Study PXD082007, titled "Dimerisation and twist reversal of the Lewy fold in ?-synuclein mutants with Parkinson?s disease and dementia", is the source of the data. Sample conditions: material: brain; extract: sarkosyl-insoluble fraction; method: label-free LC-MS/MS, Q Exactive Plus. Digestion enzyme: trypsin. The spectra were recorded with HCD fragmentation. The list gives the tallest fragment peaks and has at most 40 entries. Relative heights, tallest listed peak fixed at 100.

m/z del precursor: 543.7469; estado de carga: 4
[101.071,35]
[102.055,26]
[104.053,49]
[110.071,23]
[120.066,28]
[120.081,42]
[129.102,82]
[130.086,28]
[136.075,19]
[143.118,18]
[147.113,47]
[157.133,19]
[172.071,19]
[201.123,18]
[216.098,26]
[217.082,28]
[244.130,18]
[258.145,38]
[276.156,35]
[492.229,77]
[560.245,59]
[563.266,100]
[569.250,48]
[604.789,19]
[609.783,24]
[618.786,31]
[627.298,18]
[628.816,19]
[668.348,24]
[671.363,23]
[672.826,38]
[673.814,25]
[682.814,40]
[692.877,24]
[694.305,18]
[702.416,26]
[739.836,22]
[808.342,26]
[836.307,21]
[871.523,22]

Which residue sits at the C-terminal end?
Lysine (K).

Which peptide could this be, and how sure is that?
  EFQEHHLSEVQNMASEEK (99%)

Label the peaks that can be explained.
147.11 y1, 276.16 y2, 492.23 y4, 563.27 y5, 694.31 y6, 808.34 b6, 569.25 b9++, 618.79 b10++, 682.81 b11++, 739.84 b12++, 129.10 y1-H2O, 130.09 y1-NH3, 258.15 y2-H2O, 560.25 b9-H2O++, 609.78 b10-H2O++, 673.81 b11-H2O++, 102.06 a1, 201.12 int. LS, 217.08 int. SE, 101.07 Imm-Q, 104.05 Imm-M, 110.07 Imm-H, 120.08 Imm-F

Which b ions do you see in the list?
b6, b9, b10, b11 and b12.

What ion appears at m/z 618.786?
The signal at m/z 618.786 is annotated b10++: the first 10 residues (EFQEHHLSEV), charge 2+.